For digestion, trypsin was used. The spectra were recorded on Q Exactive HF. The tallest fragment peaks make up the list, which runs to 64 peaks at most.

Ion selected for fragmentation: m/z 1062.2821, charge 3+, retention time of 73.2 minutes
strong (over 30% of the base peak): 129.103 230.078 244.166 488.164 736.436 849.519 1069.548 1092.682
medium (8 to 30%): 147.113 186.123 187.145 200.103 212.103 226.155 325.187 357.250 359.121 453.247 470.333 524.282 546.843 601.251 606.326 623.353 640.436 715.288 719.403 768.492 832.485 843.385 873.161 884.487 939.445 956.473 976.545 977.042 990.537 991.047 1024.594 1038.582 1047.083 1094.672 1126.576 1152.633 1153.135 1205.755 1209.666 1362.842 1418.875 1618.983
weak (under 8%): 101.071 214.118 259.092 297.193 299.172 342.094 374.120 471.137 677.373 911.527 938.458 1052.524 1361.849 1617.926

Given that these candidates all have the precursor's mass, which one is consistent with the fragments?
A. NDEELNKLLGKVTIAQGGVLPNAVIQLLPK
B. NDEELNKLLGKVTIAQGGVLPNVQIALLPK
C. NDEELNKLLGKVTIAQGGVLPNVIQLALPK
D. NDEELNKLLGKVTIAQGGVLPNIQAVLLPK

Option D. Matching b and y ions: 22 for A, 22 for B, 21 for C and 24 for D.

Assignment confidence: very strong, 99%
Explained peaks: 101.071 [immonium Q]; 129.103 [y1-H2O]; 147.113 [y1]; 186.123 [int. GK]; 200.103 [int. AQ]; 212.103 [int. PN]; 214.118 [int. GGV]; 226.155 [y2-H2O]; 230.078 [b2]; 244.166 [y2]; 259.092 [int. EE]; 299.172 [int. QAV]; 325.187 [int. LPN]; 342.094 [b3-NH3]; 357.250 [y3]; 359.121 [b3]; 374.120 [int. DEE]; 453.247 [int. PNIQ]; 470.333 [y4]; 471.137 [b4-NH3]; 488.164 [b4]; 524.282 [int. PNIQA]; 546.843 [y10++]; 601.251 [b5]; 623.353 [int. PNIQAV]; 640.436 [y6]; 677.373 [b12++]; 715.288 [b6]; 768.492 [y7]; 843.385 [b7]; 938.458 [b8-H2O]; 939.445 [b8-NH3]; 956.473 [b8]; 990.537 [b19++]; 1038.582 [b20-NH3++]; 1047.083 [b20++]; 1052.524 [b9-NH3]; 1069.548 [b9]; 1092.682 [y10]; 1126.576 [b10]; 1152.633 [b22++]; 1153.135 [b22++ M+1]; 1205.755 [y11]; 1361.849 [y13]; 1362.842 [y13 M+1]; 1418.875 [y14]